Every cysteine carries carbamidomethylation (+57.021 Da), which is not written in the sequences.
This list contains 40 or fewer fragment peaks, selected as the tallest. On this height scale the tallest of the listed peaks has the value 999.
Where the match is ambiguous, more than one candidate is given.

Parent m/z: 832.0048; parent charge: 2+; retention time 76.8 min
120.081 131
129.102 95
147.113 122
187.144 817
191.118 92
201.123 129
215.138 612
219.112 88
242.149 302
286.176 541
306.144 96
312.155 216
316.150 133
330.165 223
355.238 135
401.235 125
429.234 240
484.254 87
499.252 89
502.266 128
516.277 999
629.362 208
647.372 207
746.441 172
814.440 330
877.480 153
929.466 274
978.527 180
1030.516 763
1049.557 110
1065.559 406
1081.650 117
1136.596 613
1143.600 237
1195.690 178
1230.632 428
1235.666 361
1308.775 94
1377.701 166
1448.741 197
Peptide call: IQIINGPNINLLGKR [likely, 80%]; alternatively IQIINGPNLNLLGKR [long shot, 10%]
Assigned peaks under the best match: y10 = 1081.650; y11 = 1195.690; y12 = 1308.775; b2 = 242.149; b3 = 355.238
Probably mixed in: TIAFSITDGQLPSNAK (2+, m/z 831.94): y1 = 147.113; b2 = 215.138; b3 = 286.176; y5 = 516.277; y6 = 629.362; y8 = 814.440; y9 = 929.466; y10 = 1030.516; y11 = 1143.600; y12 = 1230.632; y13 = 1377.701; y14 = 1448.741

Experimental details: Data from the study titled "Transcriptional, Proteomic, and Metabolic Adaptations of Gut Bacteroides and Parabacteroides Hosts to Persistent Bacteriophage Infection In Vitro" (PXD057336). For digestion, trypsin was used. Acquired on Orbitrap Exploris 480 with HCD.